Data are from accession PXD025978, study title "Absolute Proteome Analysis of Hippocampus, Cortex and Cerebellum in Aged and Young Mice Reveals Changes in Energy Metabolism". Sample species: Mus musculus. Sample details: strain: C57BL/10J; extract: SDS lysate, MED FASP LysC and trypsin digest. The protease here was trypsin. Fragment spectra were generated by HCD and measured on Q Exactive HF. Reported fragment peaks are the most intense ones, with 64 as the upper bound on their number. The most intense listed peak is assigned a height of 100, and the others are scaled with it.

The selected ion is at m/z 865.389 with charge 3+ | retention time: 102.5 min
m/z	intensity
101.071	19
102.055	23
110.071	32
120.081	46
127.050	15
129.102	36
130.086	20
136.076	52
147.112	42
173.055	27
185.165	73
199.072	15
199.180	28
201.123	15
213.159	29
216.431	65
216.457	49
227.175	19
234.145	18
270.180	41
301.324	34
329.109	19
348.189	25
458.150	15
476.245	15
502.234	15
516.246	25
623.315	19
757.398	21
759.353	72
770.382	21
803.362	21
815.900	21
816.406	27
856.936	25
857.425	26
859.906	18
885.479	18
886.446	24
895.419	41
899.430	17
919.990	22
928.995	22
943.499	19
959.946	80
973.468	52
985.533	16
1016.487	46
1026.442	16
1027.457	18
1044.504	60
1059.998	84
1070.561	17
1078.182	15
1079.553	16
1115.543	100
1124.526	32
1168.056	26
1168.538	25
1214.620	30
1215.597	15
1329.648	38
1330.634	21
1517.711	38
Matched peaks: {"imm. Q": 101.071, "imm. E": 102.055, "imm. F": 120.081, "y1-H2O": 129.102, "y1-NH3": 130.086, "imm. Y": 136.076, "y1": 147.112, "b2": 173.055, "y2": 234.145, "b4-H2O": 329.109, "y3": 348.189, "b5-H2O": 458.150, "y4": 476.245, "y5": 623.315, "y6": 770.382, "y12^2": 803.362, "y13^2": 859.906, "y14^2": 895.419, "y7": 899.430, "y15^2": 959.946, "y16^2": 1016.487, "y17^2": 1059.998, "y18^2": 1124.526, "y19^2": 1168.056}
Rank 1: GN[+0.9840]SSESIEAIREYEEEFFQNSK
Confidence: secure
Alternatives: none
Explained intensity: 38%; Cleavages seen: 16 of 21; Measured neutral mass: 2593.145 Da